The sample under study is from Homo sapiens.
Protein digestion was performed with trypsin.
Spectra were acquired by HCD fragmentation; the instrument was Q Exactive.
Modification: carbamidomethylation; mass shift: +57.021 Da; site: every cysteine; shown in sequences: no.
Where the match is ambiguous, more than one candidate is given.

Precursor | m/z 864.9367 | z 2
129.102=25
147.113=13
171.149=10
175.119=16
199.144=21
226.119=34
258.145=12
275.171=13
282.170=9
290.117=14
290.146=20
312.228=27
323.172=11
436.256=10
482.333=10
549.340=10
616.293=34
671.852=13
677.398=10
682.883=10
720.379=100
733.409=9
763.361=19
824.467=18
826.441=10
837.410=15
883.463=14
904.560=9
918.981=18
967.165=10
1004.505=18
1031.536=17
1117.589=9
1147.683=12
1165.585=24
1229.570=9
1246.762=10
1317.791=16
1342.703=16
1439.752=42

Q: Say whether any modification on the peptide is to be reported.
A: Yes, namely oxidation on M3.

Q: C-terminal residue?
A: Lysine (K)

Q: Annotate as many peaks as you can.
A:
m/z 147.113: y1
m/z 275.171: y2
m/z 616.293: y5
m/z 763.361: y6
m/z 1004.505: y8
m/z 1117.589: y9
m/z 1342.703: y11
m/z 671.852: y11++
m/z 1439.752: y12
m/z 720.379: y12++
m/z 290.117: b3
m/z 129.102: y1-H2O
m/z 258.145: y2-NH3
m/z 226.119: b3-CH4SO
m/z 323.172: b4-CH4SO
m/z 436.256: PPQI internal
m/z 549.340: PPQII internal
m/z 677.398: PPQIIQ internal

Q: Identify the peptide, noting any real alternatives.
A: AAM[Oxidation]PPQIIQFPEDQK
Est. probability: 0.99